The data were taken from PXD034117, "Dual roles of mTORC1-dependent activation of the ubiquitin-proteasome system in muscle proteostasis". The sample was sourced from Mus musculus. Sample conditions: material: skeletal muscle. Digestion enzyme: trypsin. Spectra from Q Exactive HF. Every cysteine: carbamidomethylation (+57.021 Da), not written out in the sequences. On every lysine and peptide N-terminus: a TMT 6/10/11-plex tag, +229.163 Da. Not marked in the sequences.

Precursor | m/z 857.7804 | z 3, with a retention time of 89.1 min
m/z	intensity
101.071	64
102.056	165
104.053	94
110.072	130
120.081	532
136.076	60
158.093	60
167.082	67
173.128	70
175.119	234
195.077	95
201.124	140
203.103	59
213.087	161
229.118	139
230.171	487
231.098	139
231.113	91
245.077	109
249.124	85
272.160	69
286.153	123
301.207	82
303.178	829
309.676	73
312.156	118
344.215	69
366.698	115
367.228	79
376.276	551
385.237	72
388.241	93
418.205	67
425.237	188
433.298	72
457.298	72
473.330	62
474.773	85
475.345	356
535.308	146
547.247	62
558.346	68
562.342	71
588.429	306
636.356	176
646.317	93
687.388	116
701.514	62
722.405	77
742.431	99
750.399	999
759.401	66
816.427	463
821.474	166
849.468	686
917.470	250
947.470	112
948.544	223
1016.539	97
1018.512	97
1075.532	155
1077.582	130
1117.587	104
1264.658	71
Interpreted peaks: 101.07 -> imm(Q) | 102.06 -> imm(E) | 120.08 -> imm(F) | 158.09 -> y1-NH3 | 173.13 -> internal-TV-CO | 175.12 -> y1 | 201.12 -> internal-TV | 203.10 -> internal-ET-CO | 213.09 -> internal-ET-H2O | 229.12 -> internal-VE | 230.17 -> intact tag | 231.10 -> internal-ET | 231.11 -> internal-FT-H2O | 245.08 -> internal-ED | 249.12 -> internal-FT | 272.16 -> internal-TGL | 286.15 -> y2-NH3 | 301.21 -> b1 | 303.18 -> y2 | 388.24 -> b2 | 418.21 -> y3 | 535.31 -> b3 | 547.25 -> y4 | 636.36 -> b4 | 646.32 -> y5 | 722.41 -> a5 | 750.40 -> b5 | 759.40 -> y6 | 816.43 -> y7 | 821.47 -> a6 | 849.47 -> b6 | 917.47 -> y8 | 948.54 -> b7 | 1016.54 -> y9 | 1077.58 -> b8 | 1117.59 -> y10 | 1264.66 -> y11
Candidate sequences: {"ASFTNVVETEFTVTGLVEDQR": "firm, 99%"}
Elemental formula: C110[13C]4H180N27[15N]O39; Calculated mass: 2570.3067 Da; Intensity explained: 69%; Bonds covered: 19 of 20; Observed mass: 2570.319 Da; Order not fixed by the main ion series: T9-E10